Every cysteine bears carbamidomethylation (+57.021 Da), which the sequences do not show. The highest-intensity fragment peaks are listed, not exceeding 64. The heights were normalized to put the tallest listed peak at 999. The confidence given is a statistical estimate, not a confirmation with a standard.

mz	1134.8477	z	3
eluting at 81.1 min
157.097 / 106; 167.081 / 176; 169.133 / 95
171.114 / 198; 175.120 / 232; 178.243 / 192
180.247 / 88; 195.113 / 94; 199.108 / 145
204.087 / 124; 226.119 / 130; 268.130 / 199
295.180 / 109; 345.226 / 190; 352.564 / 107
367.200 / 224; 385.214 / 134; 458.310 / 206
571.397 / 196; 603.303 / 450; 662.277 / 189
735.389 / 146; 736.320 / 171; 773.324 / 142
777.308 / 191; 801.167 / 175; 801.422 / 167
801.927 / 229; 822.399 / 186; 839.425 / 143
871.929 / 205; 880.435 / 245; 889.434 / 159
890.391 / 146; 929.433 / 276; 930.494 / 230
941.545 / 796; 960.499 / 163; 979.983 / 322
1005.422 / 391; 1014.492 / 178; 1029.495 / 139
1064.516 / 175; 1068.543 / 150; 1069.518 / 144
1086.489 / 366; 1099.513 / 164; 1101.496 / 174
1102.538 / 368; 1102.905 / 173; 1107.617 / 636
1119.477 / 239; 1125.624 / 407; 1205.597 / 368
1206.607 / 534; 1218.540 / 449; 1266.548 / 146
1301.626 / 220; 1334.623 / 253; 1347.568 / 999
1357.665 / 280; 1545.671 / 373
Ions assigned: {"y1 +R": 175.120, "y3 +GL": 345.226, "y4 +L": 458.310, "y5 +L": 571.397, "y9": 941.545, "y11 +PS[+79.9663]": 1205.597, "y11^2+": 603.303, "y17^2+": 929.433, "y11-H3PO4": 1107.617, "y17-H3PO4^2+": 880.435, "y11 iso1": 1206.607}
Interpretation: RDTSSNDINGGVEPTPSTVST[+79.9663]PS[+79.9663]PSADLLGLR isolated at M+2 (prob. 15%); or RDT[+79.9663]SSNDIN[+0.9840]GGVEPTPSTVSTPS[+79.9663]PSADLLGLR isolated at M+1 (prob. 15%); or RDTSSNDINGGVEPTPSTVS[+79.9663]TPS[+79.9663]PSADLLGLR isolated at M+2 (prob. 5%)
Measured neutral mass: 3401.521 Da (M+2 peak)

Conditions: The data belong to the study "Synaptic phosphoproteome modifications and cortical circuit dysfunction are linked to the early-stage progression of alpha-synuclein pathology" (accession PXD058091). Sample organism: Mus musculus. The sample: strain: C57; material: sensorimotor cortex homogenate; treatment: alpha-synuclein preformed fibrils; time: 3 months post-injection; extract: phosphopeptide enrichment (PolyMAC). The proteins were cleaved with trypsin. The instrument was Orbitrap Fusion Lumos, and the fragmentation method was HCD.